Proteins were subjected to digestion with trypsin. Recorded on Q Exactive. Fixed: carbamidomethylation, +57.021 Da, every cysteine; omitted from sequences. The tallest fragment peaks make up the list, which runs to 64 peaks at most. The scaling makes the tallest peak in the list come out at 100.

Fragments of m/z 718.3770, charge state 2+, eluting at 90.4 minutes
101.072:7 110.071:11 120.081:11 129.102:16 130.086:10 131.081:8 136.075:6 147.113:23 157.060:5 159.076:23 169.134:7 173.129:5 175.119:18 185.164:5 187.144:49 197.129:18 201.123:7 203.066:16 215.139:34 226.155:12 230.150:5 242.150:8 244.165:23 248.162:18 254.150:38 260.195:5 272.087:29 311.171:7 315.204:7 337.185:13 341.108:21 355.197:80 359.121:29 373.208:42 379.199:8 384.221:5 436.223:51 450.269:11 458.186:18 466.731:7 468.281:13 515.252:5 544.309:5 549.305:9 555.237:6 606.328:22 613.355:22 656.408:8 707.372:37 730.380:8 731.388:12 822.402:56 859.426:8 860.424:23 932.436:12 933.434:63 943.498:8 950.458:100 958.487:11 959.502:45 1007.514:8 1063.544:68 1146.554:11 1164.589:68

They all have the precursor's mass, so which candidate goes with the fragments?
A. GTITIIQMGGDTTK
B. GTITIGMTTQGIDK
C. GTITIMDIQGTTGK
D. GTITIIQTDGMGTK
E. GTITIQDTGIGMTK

Answer: E

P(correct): 0.99
Assigned peaks:
147.113 → y1
248.162 → y2
379.199 → y3
436.223 → y4
549.305 → y5
606.328 → y6
707.372 → y7
822.402 → y8
950.458 → y9
1063.544 → y10
1164.589 → y11
159.076 → b2
373.208 → b4
129.102 → y1-H2O
130.086 → y1-NH3
230.150 → y2-H2O
933.434 → y9-NH3
466.731 → y9-H2O^2+
254.150 → b3-H2O
355.197 → b4-H2O
468.281 → b5-H2O
131.081 → a2
244.165 → a3
187.144 → TI-CO internal
197.129 → TI-H2O internal
215.139 → TI internal
242.150 → IQ internal
101.072 → imm Q